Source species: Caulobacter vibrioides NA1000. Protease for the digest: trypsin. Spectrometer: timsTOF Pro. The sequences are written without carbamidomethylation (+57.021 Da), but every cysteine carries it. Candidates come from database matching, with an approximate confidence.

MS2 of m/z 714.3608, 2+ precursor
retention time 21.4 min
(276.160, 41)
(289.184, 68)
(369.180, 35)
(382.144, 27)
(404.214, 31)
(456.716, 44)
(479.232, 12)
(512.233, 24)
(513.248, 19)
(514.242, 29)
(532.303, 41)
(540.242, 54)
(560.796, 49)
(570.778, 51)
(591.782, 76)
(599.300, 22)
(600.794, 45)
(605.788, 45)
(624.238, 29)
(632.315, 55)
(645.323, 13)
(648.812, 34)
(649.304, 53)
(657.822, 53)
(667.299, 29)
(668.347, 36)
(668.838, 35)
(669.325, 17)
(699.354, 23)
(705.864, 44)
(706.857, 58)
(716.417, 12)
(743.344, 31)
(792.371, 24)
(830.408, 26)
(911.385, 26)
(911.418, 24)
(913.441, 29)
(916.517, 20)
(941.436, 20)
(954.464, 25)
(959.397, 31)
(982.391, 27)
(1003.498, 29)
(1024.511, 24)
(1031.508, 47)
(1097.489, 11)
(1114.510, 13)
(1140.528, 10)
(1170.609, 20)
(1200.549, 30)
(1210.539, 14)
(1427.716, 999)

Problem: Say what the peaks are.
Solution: 289.184 [y3] | 404.214 [y4] | 512.233 [b5] | 605.788 [b11(2+)] | 632.315 [y6] | 648.812 [y12-H2O(2+)] | 649.304 [y12-NH3(2+)] | 657.822 [y12(2+)] | 668.347 [b6] | 743.344 [y7-NH3] | 911.418 [b8] | 1024.511 [b9] | 1031.508 [y9] | 1200.549 [y11-NH3] | 1427.716 [prec]

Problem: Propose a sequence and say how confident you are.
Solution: LPDADRQDLDAAK [99%]